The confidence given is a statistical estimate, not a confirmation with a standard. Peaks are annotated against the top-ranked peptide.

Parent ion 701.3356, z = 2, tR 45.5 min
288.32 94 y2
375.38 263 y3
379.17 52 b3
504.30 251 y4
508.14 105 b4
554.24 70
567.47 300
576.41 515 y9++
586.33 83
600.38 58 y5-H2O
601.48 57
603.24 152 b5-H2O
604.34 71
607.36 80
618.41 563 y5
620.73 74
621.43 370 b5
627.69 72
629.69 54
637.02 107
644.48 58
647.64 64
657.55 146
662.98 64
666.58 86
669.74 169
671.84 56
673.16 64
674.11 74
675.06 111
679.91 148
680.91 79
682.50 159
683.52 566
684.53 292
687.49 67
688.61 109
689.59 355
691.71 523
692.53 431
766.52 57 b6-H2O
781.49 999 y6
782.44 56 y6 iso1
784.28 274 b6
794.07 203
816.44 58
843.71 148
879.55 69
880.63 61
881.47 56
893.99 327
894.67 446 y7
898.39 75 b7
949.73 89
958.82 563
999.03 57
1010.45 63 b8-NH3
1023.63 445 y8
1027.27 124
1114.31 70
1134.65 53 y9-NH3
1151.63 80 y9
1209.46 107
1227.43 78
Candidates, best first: {"SYQELYNESIR": 0.99}
Theoretical neutral mass: 1400.6572 Da | Matched intensity: 43% | Bond coverage: 8 of 10 | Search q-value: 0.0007 | Precursor neutral mass: 1400.657 Da | Residues whose order the peaks leave open: S1-Y2, I10-R11

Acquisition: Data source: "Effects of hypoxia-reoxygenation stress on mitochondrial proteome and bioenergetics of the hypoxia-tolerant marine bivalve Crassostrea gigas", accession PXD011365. The sample under study is from Magallana gigas. The study asks how hypoxia-reoxygenation stress changes mitochondrial function and the mitochondrial proteome and phosphoproteome of the hypoxia-tolerant Pacific oyster. Gill mitochondria from oysters exposed to normoxia (control), 24 h hypoxia, or hypoxia followed by 1 h reoxygenation were analysed. Total mitochondrial proteome (n=3 per condition) and phosphoprotein-enriched fractions (n=5 per condition) were measured. Conditions of this sample: material: gill mitochondria. The digest was prepared with trypsin. Frag. method: CID. Fragments were measured at unit resolution, so match them within 0.5 m/z.